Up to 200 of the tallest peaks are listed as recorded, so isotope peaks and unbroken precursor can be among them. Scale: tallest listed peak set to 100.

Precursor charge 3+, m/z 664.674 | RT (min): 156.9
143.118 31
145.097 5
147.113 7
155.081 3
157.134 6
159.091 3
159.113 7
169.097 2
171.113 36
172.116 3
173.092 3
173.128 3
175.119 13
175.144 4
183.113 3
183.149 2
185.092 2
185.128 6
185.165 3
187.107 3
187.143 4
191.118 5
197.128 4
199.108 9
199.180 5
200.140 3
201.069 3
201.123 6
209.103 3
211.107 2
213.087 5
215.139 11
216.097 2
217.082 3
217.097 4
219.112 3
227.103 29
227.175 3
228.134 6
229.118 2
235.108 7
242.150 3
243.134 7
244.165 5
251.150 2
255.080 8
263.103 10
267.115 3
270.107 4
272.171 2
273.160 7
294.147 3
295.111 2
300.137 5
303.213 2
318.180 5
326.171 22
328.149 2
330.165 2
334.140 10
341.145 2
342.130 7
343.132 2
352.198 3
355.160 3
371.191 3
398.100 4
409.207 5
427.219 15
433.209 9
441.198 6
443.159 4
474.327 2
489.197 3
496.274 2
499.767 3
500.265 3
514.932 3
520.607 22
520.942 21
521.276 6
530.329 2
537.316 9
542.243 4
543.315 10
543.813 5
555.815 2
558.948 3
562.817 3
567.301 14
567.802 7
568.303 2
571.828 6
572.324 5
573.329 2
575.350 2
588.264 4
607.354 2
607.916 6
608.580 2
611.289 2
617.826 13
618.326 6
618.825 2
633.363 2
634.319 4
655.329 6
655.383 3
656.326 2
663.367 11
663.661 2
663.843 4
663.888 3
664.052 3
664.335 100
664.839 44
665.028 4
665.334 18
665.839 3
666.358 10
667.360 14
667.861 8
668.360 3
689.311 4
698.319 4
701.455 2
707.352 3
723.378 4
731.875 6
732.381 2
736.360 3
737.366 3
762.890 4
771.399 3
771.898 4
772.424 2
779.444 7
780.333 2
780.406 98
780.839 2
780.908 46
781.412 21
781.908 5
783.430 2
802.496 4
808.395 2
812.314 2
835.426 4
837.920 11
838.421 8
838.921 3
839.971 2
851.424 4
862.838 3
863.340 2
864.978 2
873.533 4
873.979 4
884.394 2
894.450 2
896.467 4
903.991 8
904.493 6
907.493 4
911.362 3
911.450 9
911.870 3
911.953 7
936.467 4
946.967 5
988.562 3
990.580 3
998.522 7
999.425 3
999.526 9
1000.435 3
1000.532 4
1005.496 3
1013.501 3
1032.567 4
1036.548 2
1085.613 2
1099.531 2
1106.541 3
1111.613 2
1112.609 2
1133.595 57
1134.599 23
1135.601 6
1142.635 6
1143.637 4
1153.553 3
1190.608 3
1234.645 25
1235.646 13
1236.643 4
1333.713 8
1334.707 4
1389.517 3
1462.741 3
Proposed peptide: VAFDPEVTPEQIESFRK
Assignment confidence: near certain, 99%
Monoisotopic mass: 1991.0000 Da
Intensity explained: 53%
Bonds covered: 15 of 16
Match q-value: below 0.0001
Protein's organism: Drosophila melanogaster
Measured neutral mass: 1991.000 Da
Residues whose order the peaks leave open: S14-F15
Ion assignments: {"143.118": "a2", "147.113": "y1", "171.113": "b2", "172.116": "b2 isotope", "173.128": "internal VT-CO", "183.113": "internal VT-H2O", "185.092": "internal DP-CO", "191.118": "internal AF-CO", "199.108": "internal TP", "201.123": "internal VT", "211.107": "internal EV-H2O", "213.087": "internal DP", "215.139": "internal IE-CO", "217.082": "internal ES", "217.097": "internal SF-H2O", "219.112": "internal AF", "227.103": "internal PE", "229.118": "internal EV", "235.108": "internal SF", "242.150": "internal QI", "243.134": "internal IE", "263.103": "internal FD", "303.213": "y2", "318.180": "b3", "326.171": "internal PEV", "328.149": "internal TPE", "330.165": "internal EVT", "334.140": "internal AFD", "342.130": "internal DPE", "343.132": "internal DPE isotope", "355.160": "internal PEQ", "371.191": "internal EQI", "427.219": "internal PEVT", "433.209": "b4", "441.198": "internal DPEV", "489.197": "internal FDPE", "537.316": "y4", "558.948": "y14+++", "567.301": "y9++", "567.802": "y9++ isotope", "568.303": "y9++ 2nd isotope", "617.826": "y10++", "618.326": "y10++ isotope", "618.825": "y10++ 2nd isotope", "666.358": "y5", "667.360": "y11++", "667.861": "y11++ isotope", "668.360": "y11++ 2nd isotope", "731.875": "y12++", "732.381": "y12++ isotope", "771.399": "y13-H2O++", "771.898": "y13-NH3++", "779.444": "y6", "780.406": "y13++", "780.908": "y13++ isotope", "781.412": "y13++ 2nd isotope", "781.908": "y13++ 3rd isotope", "837.920": "y14++", "838.421": "y14++ isotope", "838.921": "y14++ 2nd isotope", "907.493": "y7", "911.450": "y15++", "911.953": "y15++ isotope", "946.967": "y16++", "1036.548": "y8", "1133.595": "y9", "1134.599": "y9 isotope", "1135.601": "y9 2nd isotope", "1234.645": "y10", "1235.646": "y10 isotope", "1236.643": "y10 2nd isotope", "1333.713": "y11", "1334.707": "y11 isotope"}

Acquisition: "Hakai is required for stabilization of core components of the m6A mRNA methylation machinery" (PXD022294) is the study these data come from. Sample from Drosophila melanogaster. Proteolysis: trypsin. The fragmentation method was HCD, and the measurements were made on Q Exactive Plus.